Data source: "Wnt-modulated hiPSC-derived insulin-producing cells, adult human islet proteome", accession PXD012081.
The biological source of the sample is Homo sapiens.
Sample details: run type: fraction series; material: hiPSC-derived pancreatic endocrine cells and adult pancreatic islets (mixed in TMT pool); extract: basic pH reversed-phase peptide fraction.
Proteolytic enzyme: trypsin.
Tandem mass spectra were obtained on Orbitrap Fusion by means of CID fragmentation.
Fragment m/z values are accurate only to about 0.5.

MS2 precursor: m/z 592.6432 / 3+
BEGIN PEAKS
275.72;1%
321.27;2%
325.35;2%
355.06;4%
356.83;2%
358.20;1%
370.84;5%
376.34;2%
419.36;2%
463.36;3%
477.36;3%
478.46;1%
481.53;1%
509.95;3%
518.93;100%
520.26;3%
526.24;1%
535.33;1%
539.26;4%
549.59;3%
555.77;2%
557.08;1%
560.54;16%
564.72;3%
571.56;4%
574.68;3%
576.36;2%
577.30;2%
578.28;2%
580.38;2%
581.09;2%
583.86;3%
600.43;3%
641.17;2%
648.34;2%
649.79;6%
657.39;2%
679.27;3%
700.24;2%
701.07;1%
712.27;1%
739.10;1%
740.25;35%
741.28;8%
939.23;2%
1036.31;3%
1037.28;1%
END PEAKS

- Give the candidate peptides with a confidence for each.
  [TMT6plex]-NHC[Carbamidomethyl]VPPYSESK[TMT6plex], secure

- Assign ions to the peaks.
  - 376.34: y1
- 679.27: y4
- 1036.31: y7
- 518.93: y7++
- 740.25: b4
- 370.84: b4++
- 657.39: b9++
- 583.86: b8-H2O++
- 741.28: b4 iso1
- 1037.28: y7 iso1